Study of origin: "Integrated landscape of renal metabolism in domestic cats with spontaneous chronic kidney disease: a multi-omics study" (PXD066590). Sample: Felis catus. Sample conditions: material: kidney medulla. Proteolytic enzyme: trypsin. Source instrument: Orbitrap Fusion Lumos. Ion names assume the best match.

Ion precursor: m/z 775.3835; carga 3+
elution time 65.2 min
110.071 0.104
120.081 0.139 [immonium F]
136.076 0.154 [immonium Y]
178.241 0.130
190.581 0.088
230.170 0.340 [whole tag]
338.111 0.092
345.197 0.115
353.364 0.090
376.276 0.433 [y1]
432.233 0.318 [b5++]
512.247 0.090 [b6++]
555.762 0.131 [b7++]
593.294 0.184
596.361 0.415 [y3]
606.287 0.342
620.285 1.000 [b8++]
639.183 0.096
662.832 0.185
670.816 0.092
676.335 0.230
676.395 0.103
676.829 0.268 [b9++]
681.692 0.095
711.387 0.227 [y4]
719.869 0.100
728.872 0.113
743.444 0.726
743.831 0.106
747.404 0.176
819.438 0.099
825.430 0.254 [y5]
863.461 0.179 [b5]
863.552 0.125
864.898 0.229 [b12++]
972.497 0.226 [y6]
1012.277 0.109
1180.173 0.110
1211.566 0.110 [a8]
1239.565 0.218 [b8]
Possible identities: {"[TMT6plex]-RQYADC[Carbamidomethyl]SEIFNDGYK[TMT6plex]": "high, 99%"}
Modifications: a TMT 6/10/11-plex tag on the N-terminus, carbamidomethylation on C6 and a TMT 6/10/11-plex tag on K15; Chemical formula: C96[13C]8H156N24[15N]2O32S; Precursor mass error: -0.9 ppm; Matched intensity: 57%; Bond coverage: 9 of 14; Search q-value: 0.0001; Protein match: Fibrinogen-like protein 1 (FGL1, A0ABI7WWF6); Taxon: Felis catus; Neutral mass: 2323.129 Da; Stretches of unproven order: R1-D5, G13-Y14